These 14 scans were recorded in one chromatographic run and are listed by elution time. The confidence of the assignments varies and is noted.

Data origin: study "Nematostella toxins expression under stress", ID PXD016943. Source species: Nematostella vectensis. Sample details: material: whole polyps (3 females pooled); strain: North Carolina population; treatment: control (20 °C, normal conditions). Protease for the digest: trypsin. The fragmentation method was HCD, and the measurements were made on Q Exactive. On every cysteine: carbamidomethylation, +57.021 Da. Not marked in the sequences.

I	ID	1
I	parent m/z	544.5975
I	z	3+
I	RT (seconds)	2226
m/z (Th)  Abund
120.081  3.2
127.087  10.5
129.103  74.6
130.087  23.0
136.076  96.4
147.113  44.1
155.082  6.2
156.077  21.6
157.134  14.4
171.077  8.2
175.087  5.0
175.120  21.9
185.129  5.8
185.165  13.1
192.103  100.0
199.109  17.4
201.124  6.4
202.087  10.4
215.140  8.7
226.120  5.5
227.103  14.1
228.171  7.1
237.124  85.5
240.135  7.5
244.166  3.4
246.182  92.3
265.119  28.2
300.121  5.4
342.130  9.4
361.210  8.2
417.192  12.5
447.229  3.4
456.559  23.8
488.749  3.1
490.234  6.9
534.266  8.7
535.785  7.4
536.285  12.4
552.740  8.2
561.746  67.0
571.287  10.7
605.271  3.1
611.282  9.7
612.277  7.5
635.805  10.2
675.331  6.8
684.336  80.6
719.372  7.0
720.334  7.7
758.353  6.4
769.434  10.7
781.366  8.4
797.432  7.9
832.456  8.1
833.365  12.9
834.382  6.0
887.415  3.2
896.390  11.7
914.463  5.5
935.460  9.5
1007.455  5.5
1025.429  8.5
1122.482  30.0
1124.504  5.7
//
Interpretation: YTPEDEGRHSVDVK - 90%
Mods: none | Error: +7.3 ppm | Explained intensity: 53% | Bond coverage: 6 of 13 | Residues the ladder does not order: Y1-T2, D5-V11
Annotated peaks: y1-H2O (129.10); y1-NH3 (130.09); immonium Y (136.08); y1 (147.11); int(TP) (199.11); int(PE) (227.10); y2-H2O (228.17); a2 (237.12); y2 (246.18); b2 (265.12); int(PED) (342.13); y3 (361.21); y12 3+ (456.56); y10 2+ (571.29); y11 2+ (635.81); y12-H2O 2+ (675.33); y12 2+ (684.34)

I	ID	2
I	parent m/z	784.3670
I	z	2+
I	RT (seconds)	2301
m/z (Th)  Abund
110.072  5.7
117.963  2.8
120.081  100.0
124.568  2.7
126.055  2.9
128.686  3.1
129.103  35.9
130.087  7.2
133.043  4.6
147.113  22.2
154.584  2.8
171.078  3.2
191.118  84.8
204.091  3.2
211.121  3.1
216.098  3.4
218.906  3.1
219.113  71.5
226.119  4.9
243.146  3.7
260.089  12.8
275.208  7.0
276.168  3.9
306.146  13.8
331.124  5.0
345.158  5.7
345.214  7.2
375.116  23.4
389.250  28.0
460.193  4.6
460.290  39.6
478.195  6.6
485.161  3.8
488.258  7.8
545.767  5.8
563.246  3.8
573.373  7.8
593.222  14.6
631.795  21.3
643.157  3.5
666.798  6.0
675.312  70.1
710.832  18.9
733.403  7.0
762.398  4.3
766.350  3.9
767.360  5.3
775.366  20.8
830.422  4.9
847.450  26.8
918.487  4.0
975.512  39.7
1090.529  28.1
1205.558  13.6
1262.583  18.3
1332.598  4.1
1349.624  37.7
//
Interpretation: FASGDDGANCIANKK - 99%
Mods: only the fixed ones | Error: +6.2 ppm | Explained intensity: 91% | Bond coverage: 14 of 14 | Residues the ladder does not order: none
Annotated peaks: immonium F (120.08); y1-H2O (129.10); y1-NH3 (130.09); immonium C(cam) (133.04); y1 (147.11); a2 (191.12); int(ASG) (216.10); b2 (219.11); int(NK) (243.15); int(SGD) (260.09); y2 (275.21); b3 (306.15); int(ASGD) (331.12); b4-H2O (345.16); int(SGDD) (375.12); y3 (389.25); y4 (460.29); b5 (478.20); y9 2+ (488.26); y10 2+ (545.77); y5 (573.37); b6 (593.22); y12 2+ (631.80); y13-NH3 2+ (666.80); y13 2+ (675.31); y14 2+ (710.83); y6 (733.40); precursor-H2O 2+ (775.37); y7-NH3 (830.42); y7 (847.45); y8 (918.49); y9 (975.51); y10 (1090.53); y11 (1205.56); y12 (1262.58); y13-NH3 (1332.60); y13 (1349.62)

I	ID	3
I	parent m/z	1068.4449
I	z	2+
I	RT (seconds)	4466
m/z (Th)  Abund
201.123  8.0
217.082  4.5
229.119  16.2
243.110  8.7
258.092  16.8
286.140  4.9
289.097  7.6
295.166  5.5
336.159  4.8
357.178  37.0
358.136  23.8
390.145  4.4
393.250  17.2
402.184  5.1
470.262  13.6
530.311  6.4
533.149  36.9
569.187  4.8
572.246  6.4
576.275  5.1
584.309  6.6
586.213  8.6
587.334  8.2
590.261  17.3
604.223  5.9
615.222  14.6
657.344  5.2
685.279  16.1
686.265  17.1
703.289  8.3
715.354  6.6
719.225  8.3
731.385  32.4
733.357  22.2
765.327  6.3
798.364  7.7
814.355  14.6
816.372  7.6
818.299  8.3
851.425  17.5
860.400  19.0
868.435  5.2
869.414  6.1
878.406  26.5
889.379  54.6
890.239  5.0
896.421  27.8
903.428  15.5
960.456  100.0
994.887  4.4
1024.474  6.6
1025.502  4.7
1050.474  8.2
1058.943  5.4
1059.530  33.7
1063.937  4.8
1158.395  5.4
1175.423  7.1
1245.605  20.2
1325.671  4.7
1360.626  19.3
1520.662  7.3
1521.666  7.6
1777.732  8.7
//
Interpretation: AGNDPCCDWVGGDGSGHFVK at M+1 - 99%
Mods: only the fixed ones | Explained intensity: 54% | Bond coverage: 13 of 19 | Residues the ladder does not order: A1-N3, P5-C6, G12-D13, G14-S15, F18-V19
Annotated peaks: b3 (243.11); int(PC) (258.09); b4 (358.14); y3 (393.25); y4 (530.31); int(DPCC) (533.15); y5 (587.33); b6 (615.22); y6-NH3 (657.34); int(PCCDW) (719.23); y7 (731.39); int(PCCDWV) (818.30); y16 2+ (889.38); y9 (903.43); y10 (960.46); b19 2+ (994.89); precursor-H2O 2+ (1058.94); y11 (1059.53); b10-NH3 (1158.40); b10 (1175.42); y12 (1245.61); y13 (1360.63); y14 (1520.66); y14 M+1 (1521.67); y16 (1777.73)

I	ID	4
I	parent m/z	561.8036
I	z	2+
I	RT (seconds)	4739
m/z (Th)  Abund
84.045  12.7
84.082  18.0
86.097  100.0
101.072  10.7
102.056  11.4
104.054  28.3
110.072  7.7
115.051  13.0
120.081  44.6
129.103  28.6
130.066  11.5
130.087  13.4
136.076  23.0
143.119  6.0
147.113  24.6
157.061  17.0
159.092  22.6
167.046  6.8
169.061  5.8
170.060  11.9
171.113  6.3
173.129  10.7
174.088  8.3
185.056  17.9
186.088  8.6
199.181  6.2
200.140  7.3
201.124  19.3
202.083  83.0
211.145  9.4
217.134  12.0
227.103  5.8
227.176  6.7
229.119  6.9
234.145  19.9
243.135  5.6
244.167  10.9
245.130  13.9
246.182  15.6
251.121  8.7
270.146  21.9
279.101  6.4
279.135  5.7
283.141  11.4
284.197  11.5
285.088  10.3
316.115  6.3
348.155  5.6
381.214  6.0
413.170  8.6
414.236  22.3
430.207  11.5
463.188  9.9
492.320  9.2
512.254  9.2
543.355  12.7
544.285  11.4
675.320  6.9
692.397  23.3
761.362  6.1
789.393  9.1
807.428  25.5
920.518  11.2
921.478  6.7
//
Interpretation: SNLDAEFVVK at M+1 - 99%
Mods: none | Explained intensity: 48% | Bond coverage: 6 of 9 | Residues the ladder does not order: S1-N2, A5-E6, F7-V8
Annotated peaks: immonium E-H2O (84.05); immonium K-NH3 (84.08); immonium L/I (86.10); immonium E (102.06); immonium F (120.08); y1-H2O (129.10); y1-NH3 (130.09); y1 (147.11); a2 (174.09); b2-NH3 (185.06); b2 (202.08); y2 (246.18); int(DAE) (316.12); int(AEF) (348.16); b4-NH3 (413.17); y4 (492.32); y6 (692.40); y7 (807.43); y8 (920.52)

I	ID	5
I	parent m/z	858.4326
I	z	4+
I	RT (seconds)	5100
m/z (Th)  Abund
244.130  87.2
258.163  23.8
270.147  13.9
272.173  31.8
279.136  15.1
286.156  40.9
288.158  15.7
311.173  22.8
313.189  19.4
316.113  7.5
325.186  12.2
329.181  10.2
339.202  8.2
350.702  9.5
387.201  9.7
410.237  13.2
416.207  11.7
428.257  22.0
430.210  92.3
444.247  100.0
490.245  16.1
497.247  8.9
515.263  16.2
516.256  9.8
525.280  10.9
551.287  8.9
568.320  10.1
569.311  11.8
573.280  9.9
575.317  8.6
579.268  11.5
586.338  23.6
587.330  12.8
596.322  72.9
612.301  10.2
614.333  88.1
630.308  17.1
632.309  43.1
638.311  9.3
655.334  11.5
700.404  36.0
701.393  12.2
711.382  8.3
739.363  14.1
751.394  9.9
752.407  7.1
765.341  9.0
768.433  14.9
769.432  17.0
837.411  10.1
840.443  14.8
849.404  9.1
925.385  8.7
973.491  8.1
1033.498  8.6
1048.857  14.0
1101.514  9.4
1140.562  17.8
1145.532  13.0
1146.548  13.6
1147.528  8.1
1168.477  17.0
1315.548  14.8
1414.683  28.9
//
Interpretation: VWTEVETGDRNVPLQKYPSEEGSQPESVIR at M+1 - 20%; else VWTEVETGDRN(deam)VPLQKYPSEEGSQPESVIR - 10%
Annotated peaks for the leading candidate: a2 (258.16); b2 (286.16); y6 2+ (350.70); b3 (387.20); y10 2+ (551.29); y6 (700.40); y28 3+ (1048.86); y13 (1414.68)

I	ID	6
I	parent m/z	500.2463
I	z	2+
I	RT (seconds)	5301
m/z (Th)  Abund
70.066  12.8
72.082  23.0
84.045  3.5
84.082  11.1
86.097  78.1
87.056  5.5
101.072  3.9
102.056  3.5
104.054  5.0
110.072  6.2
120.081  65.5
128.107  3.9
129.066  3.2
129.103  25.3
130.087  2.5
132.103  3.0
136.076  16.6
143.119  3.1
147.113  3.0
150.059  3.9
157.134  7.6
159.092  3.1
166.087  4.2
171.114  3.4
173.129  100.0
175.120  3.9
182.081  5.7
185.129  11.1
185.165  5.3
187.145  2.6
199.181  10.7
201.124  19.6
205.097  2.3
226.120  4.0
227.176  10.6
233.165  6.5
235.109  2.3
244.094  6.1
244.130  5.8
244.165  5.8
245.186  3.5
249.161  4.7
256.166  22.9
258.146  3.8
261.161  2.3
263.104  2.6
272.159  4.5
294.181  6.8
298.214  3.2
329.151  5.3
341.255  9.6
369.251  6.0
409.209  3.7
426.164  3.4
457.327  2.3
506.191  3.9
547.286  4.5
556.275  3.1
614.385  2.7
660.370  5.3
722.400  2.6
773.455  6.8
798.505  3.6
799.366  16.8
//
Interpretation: SIGADFDKF - 75%
Annotated peaks: immonium K-NH3 (84.08); immonium L/I (86.10); int(GA-CO) (101.07); immonium F (120.08); int(GA) (129.07); int(IG-CO) (143.12); y1 (166.09); int(IG) (171.11); a2 (173.13); b2 (201.12); int(DF-CO) (235.11); int(GAD) (244.09); int(DK) (244.13); b3 (258.15); int(DF) (263.10); y2 (294.18); y3 (409.21); y4 (556.28); y7 (799.37)

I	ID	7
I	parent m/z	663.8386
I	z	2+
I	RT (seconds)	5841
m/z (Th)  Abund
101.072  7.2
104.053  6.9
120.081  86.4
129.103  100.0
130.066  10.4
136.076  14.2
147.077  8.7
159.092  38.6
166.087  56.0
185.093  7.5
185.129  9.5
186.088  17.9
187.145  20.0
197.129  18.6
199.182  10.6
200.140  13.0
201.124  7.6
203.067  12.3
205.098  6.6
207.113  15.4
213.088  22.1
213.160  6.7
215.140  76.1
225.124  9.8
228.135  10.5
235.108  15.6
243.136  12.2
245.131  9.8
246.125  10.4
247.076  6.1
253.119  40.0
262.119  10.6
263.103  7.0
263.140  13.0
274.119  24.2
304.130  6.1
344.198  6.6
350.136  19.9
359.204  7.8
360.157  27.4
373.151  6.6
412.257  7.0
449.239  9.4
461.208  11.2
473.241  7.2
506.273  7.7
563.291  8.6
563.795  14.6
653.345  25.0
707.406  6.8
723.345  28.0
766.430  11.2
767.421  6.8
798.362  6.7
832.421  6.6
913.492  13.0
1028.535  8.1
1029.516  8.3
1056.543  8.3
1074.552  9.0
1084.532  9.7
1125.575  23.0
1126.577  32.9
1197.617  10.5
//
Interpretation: ELGTKPVSFDSF - 80%
Annotated peaks: immonium F (120.08); y1 (166.09); a2 (215.14); b2-H2O (225.12); y2-H2O (235.11); b2 (243.14); y2 (253.12); y3-H2O (350.14); int(KPVS) (412.26); b7-H2O (707.41); y7 (798.36); b10-H2O (1056.54); b10 (1074.55); y10 (1084.53); y11 (1197.62)

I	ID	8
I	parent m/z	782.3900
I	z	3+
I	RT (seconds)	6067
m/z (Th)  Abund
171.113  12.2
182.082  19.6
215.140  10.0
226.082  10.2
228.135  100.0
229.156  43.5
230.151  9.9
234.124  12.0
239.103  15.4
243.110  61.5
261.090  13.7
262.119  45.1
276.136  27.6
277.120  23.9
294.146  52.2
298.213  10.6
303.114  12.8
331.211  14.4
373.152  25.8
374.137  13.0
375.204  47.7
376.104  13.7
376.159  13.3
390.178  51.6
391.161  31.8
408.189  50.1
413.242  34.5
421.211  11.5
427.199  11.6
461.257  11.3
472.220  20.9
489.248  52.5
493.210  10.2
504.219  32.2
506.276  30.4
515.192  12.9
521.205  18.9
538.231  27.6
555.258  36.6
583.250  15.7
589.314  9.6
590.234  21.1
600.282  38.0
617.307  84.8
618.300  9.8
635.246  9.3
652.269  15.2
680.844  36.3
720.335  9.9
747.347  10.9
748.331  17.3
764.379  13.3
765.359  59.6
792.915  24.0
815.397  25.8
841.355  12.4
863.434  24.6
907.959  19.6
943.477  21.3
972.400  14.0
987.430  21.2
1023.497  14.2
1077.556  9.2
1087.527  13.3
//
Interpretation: AVGACATEPDNMAIIDRLDGVR at M+1 - 90%
Mods: only the fixed ones | Explained intensity: 14% | Bond coverage: 7 of 21 | Residues the ladder does not order: A1-V2, T7-E8, P9-D19, G20-R22
Annotated peaks: b2 (171.11); b3 (228.14); y3 (331.21); y14 2+ (792.92); y16 2+ (907.96); y17 2+ (943.48); y18 2+ (1023.50); y20 2+ (1087.53)

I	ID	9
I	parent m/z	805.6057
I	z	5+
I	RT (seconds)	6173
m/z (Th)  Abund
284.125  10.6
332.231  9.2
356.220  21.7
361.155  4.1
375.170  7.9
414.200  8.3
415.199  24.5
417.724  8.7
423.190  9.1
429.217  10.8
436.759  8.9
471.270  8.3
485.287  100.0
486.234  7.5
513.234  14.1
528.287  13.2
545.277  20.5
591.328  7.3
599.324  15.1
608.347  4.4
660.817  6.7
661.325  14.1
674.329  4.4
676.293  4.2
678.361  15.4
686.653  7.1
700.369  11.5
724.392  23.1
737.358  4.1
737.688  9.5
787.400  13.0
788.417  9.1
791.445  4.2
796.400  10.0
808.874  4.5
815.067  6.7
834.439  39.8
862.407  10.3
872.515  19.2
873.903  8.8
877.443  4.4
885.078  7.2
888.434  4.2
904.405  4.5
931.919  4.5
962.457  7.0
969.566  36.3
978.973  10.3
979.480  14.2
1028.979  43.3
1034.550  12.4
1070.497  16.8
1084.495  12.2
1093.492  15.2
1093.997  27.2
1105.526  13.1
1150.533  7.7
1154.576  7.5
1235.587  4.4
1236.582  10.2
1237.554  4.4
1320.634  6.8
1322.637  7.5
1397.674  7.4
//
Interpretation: IEWLQTQKDDEKDHLSENPYNSVDPAPPSIITDVK at M+2 - 55%; else IEWLQTQKDDEKDHLSENPYN(deam)SVDPAPPSIITDVK at M+1 - 5%
Annotated peaks for the leading candidate: int(DPA) (284.13); int(NPY) (375.17); b3 (429.22); y8 2+ (436.76); y9 2+ (485.29); int(PYNSVD) (676.29); b18 3+ (737.36); b18 3+ M+1 (737.69); y8 (872.52); b24 3+ (962.46); y9 (969.57); b18 2+ (1105.53); b20 2+ (1235.59)

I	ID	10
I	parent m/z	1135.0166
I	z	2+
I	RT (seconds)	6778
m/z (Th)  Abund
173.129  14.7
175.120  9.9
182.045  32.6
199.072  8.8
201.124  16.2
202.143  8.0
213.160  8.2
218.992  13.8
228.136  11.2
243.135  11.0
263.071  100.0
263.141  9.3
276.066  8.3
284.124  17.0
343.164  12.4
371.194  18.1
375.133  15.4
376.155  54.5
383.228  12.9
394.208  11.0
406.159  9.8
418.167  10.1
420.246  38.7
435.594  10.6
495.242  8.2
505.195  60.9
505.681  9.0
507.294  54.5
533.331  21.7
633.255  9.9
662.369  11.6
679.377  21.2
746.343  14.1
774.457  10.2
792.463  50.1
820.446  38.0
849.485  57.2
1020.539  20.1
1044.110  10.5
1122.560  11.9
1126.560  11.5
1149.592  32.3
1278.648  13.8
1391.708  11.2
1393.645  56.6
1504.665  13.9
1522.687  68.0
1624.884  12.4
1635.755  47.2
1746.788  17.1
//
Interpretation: DM(ox)LEQLEDEEEASAELSSVK at M+1 - 99%
Mods: oxidation on M2 | Explained intensity: 55% | Bond coverage: 11 of 19 | Residues the ladder does not order: D1-M2, D8-E10, E11-A12, S13-A14, S17-K20
Annotated peaks: int(LS-CO) (173.13); b2-CH4SO (199.07); int(LS) (201.12); int(LE) (243.14); b2 (263.07); int(LEQ) (371.19); b3 (376.16); y4 (420.25); b4 (505.20); y5 (533.33); b5 (633.26); y6 (662.37); b6 (746.34); y8 (820.45); y10 (1020.54); y13 (1393.65); y14-H2O (1504.67); y14 (1522.69); y15 (1635.76); y16-NH3 (1746.79)

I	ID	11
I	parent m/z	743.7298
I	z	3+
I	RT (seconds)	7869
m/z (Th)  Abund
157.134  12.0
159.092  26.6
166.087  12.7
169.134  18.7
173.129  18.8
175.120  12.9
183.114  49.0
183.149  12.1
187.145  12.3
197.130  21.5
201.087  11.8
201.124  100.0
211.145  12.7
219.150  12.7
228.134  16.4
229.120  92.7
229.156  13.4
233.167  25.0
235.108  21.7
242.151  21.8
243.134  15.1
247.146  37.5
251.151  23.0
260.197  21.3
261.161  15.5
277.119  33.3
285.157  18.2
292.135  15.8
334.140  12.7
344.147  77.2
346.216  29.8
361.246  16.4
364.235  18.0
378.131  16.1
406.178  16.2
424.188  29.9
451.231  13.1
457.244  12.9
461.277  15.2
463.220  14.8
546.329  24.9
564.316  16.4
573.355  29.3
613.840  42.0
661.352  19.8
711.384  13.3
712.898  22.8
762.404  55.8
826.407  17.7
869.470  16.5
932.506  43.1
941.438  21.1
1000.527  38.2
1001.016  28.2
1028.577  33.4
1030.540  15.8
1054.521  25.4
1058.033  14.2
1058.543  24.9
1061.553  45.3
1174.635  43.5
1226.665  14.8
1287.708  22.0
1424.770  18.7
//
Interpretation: LDDFAELHLIEGLTDNATIK at M+1 - 99%
Mods: none | Explained intensity: 53% | Bond coverage: 14 of 19 | Residues the ladder does not order: A5-L7, G12-L13, N16-A17, I19-K20
Annotated peaks: int(AE) (201.09); a2 (201.12); b2 (229.12); int(EL) (243.13); int(LH) (251.15); y2 (260.20); int(DFA) (334.14); b3 (344.15); y3 (361.25); int(LHL) (364.24); int(DDF) (378.13); int(AELH) (451.23); y5 (546.33); y6 (661.35); y13 2+ (712.90); y7 (762.40); y16 2+ (869.47); y9 (932.51); b8 (941.44); y18 2+ (1000.53); b9 (1054.52); y19 2+ (1058.03); y19 2+ M+1 (1058.54); y10 (1061.55); y11 (1174.64); y12 (1287.71); y13 (1424.77)

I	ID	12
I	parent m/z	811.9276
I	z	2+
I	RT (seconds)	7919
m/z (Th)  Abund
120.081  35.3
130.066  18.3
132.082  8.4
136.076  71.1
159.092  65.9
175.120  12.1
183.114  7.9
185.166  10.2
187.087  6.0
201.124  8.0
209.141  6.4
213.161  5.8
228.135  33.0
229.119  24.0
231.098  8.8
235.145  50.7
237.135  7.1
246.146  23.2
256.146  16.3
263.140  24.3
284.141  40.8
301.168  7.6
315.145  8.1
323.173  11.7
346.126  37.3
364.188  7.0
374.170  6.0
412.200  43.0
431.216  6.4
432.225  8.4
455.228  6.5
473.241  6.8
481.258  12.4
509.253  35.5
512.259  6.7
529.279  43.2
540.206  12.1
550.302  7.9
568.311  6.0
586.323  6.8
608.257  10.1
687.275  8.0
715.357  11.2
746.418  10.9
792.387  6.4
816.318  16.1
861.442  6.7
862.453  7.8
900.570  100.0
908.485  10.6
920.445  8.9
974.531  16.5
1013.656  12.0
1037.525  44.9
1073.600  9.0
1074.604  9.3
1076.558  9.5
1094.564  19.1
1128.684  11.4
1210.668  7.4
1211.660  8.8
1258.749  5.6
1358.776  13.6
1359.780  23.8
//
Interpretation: IVGGSTAPPGAWPWQV - 90%
Mods: none | Error: +9.5 ppm | Explained intensity: 37% | Bond coverage: 6 of 15 | Residues the ladder does not order: I1-V2, G3-A7, P8-A11, Q15-V16
Annotated peaks: immonium W (159.09); a2 (185.17); b2 (213.16); y2-H2O (228.14); y2-NH3 (229.12); y2 (246.15); int(GAW) (315.15); int(APPG) (323.17); int(PWQ) (412.20); y3 (432.23); int(PPGAW) (509.25); y4-NH3 (512.26); y4 (529.28); b7-H2O (568.31); b7 (586.32); y5 (715.36); b11 (908.49); y9 (1037.53); b12-H2O (1076.56); b12 (1094.56)

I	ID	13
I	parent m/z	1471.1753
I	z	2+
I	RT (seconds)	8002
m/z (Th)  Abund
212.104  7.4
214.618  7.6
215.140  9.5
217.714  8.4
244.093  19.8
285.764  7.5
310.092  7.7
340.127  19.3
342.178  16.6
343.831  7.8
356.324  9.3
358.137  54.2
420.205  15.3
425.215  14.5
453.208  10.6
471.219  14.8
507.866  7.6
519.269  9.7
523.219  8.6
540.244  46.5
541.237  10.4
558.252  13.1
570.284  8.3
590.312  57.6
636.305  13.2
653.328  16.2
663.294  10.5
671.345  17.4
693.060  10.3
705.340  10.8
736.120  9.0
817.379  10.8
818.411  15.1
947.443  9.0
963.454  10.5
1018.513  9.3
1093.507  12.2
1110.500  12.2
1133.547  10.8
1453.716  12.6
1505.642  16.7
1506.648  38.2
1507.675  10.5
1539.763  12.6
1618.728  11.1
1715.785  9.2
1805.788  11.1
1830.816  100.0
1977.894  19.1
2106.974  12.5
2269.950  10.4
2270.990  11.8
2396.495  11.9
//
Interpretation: ENNISIYEFPDLGGEEDAELDAVNMR at M+1 - 99%
Mods: none | Explained intensity: 70% | Bond coverage: 17 of 25 | Residues the ladder does not order: E1-N2, Y7-E8, P10-D11, G13-E16, N24-R26
Annotated peaks: b2 (244.09); b3-H2O (340.13); int(NNI) (342.18); b3 (358.14); y3 (420.21); b4-H2O (453.21); b4 (471.22); y4 (519.27); b5-H2O (540.24); b5 (558.25); y5 (590.31); b6-H2O (653.33); b6 (671.35); y6 (705.34); b7-NH3 (817.38); y7 (818.41); y8 (947.44); b8 (963.45); y9 (1018.51); b9 (1110.50); y10 (1133.55); y14 (1505.64); y14 M+1 (1506.65); y15 (1618.73); y16-H2O (1715.79); y17 (1830.82); y18 (1977.89); y20 (2269.95)

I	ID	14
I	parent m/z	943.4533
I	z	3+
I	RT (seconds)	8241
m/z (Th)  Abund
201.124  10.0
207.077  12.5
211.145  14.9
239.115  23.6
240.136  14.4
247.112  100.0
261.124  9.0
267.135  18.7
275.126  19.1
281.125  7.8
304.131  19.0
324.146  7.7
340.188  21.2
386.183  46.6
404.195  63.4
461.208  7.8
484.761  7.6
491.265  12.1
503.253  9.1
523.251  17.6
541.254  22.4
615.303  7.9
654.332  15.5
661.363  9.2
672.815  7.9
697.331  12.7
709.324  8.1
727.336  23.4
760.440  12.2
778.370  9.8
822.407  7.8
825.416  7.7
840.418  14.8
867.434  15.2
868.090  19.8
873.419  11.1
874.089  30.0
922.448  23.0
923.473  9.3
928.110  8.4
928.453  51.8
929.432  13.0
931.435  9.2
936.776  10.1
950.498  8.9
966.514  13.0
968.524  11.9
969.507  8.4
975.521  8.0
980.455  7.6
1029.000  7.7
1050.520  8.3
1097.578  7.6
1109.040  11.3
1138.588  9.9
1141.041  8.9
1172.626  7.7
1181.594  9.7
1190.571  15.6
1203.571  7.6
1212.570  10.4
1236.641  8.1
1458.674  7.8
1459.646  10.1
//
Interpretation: none found